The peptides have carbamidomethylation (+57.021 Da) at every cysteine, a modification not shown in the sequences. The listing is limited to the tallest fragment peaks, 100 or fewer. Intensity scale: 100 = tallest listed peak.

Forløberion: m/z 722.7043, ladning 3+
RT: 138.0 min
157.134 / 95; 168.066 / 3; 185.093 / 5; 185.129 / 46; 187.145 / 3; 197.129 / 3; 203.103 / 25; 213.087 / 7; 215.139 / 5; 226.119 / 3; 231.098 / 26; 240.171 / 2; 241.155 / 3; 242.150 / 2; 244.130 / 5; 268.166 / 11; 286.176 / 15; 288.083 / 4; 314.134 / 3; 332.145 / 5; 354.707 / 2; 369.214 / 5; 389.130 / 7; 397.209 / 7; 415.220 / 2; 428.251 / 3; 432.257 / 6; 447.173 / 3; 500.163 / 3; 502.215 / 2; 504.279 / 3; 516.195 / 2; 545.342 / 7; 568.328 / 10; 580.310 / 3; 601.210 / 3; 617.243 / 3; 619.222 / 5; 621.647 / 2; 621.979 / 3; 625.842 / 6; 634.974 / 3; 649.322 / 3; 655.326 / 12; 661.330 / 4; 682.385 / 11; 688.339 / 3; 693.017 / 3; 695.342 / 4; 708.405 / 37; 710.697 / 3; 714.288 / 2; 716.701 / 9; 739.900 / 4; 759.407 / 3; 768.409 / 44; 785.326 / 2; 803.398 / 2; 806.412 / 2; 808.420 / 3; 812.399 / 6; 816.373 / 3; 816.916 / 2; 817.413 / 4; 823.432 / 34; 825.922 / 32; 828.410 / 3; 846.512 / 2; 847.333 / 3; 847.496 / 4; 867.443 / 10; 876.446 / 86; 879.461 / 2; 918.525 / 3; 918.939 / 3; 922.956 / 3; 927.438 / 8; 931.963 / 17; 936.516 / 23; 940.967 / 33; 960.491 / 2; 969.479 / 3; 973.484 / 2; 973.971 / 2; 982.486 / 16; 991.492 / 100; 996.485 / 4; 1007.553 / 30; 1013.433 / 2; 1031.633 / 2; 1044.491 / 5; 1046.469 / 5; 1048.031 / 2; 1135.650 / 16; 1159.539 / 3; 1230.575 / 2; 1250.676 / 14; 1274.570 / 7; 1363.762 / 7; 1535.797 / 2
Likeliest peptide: ALTETDGDIDKAIDYLREK
Probability correct: 99%
Alternative assignments: none found
Modified residues: none
Elemental formula: C93H152N24O35
Error: +2.7 ppm
Explained intensity: 84%
Cleavages seen: 16 of 18
Neutral mass: 2165.091 Da
Ions assigned:
mz,ion
991.492,y17²⁺
157.134,a2
876.446,y15²⁺
185.129,b2
768.409,y13²⁺
708.405,y5
823.432,y6
940.967,y16²⁺
825.922,y14²⁺
1007.553,y8
231.098,TE internal
203.103,TE-CO internal
936.516,y7
931.963,y16-H2O²⁺
982.486,y17-H2O²⁺
1135.650,y9
286.176,b3
1250.676,y10
268.166,b3-H2O
682.385,y11²⁺
867.443,y15-H2O²⁺
568.328,y9²⁺
716.701,prec-H2O³⁺
545.342,y4
213.087,TE-H2O internal
397.209,b4-H2O
389.130,TDGD internal
1363.762,y11
432.257,y3
625.842,y10²⁺
215.139,LT internal
332.145,TET internal
244.130,DK internal
817.413,y14-NH3²⁺
288.083,DGD internal
739.900,y12²⁺
661.330,y17³⁺
197.129,LT-H2O internal
187.145,LT-CO internal
314.134,TET-H2O internal
1159.539,b11
759.407,y13-H2O²⁺
504.279,y8²⁺
447.173,TETD internal
428.251,IDKA internal
1535.797,y13
1048.031,y18²⁺
816.916,y14-H2O²⁺
354.707,y5²⁺
415.220,b4
806.412,y6-NH3
785.326,b8-H2O

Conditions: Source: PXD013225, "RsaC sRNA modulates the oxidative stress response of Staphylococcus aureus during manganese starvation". The biological source of the sample is Staphylococcus aureus. The sample: material: cytoplasmic proteins; method: label-free nanoLC-MS/MS. The digesting enzyme was trypsin.